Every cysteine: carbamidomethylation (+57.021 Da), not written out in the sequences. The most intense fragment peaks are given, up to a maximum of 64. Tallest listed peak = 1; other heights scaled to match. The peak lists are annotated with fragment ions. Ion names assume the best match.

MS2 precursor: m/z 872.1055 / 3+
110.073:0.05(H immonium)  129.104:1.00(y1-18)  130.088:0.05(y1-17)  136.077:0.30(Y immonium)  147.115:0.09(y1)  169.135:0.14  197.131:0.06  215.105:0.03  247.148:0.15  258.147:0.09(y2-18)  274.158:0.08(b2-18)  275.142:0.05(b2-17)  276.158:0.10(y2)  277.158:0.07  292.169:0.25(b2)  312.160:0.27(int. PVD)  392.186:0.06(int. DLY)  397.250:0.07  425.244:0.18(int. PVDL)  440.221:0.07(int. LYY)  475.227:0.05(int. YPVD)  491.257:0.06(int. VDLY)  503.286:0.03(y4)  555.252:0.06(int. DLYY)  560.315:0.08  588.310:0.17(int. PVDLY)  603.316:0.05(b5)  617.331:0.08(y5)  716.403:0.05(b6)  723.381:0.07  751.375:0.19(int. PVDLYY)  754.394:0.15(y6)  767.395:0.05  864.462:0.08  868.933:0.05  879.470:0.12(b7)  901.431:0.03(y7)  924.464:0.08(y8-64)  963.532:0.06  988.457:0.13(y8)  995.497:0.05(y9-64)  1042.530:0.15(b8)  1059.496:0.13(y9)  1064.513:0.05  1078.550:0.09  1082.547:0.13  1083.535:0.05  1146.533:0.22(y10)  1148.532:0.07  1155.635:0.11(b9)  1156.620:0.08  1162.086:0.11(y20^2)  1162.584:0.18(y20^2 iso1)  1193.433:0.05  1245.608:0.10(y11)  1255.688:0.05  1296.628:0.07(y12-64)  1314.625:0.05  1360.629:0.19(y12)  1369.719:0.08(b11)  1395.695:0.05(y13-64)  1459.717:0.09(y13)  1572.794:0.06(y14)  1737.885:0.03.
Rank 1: KYPVDLYYLVDVSASM[Oxidation]HNNIEK
Probability correct: 0.99
Alternatives: none close
Intensity explained: 78% | Observed mass: 2613.295 Da | Order taken from the database: K1-Y2, P3-D5, N19-I20

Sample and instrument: Derived from Homo sapiens. Proteins were digested with trypsin. The data were collected using HCD fragmentation.